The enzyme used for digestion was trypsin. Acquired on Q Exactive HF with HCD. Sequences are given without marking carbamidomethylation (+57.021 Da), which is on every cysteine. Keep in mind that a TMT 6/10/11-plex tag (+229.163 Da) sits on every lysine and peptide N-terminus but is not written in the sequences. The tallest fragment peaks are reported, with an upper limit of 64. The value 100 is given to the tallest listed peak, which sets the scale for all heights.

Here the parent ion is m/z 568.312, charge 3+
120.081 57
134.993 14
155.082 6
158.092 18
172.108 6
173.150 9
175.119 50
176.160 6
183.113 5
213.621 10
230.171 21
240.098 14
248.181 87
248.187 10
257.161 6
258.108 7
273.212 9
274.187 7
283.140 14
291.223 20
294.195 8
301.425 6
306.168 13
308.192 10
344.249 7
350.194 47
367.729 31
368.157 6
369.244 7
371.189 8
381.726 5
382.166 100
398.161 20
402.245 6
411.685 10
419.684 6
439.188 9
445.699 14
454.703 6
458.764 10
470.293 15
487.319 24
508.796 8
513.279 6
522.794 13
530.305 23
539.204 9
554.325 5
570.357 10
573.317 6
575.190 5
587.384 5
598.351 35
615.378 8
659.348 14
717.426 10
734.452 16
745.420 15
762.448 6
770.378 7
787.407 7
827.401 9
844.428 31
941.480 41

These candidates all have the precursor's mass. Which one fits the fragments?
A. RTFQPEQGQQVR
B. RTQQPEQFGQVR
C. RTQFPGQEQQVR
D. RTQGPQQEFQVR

C = RTQFPGQEQQVR.

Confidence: 99%
Fragment matches: 120.081 immonium F, 155.082 PG internal, 158.092 y1-NH3+, 175.119 y1+, 230.171 cleaved tag, 240.098 QE-H2O internal, 257.161 y2-NH3+, 258.108 QE internal, 274.187 y2+, 283.140 PGQ internal, 308.192 b3++, 381.726 b4++, 402.245 y3+, 458.764 b6++, 470.293 b2-NH3+, 487.319 b2+, 513.279 y4-NH3+, 522.794 b7++, 530.305 y4+, 587.384 a3+, 598.351 b3-NH3+, 615.378 b3+, 659.348 y5+, 734.452 a4+, 745.420 b4-NH3+, 762.448 b4+, 770.378 y6-NH3+, 787.407 y6+, 827.401 y7-NH3+, 844.428 y7+, 941.480 y8+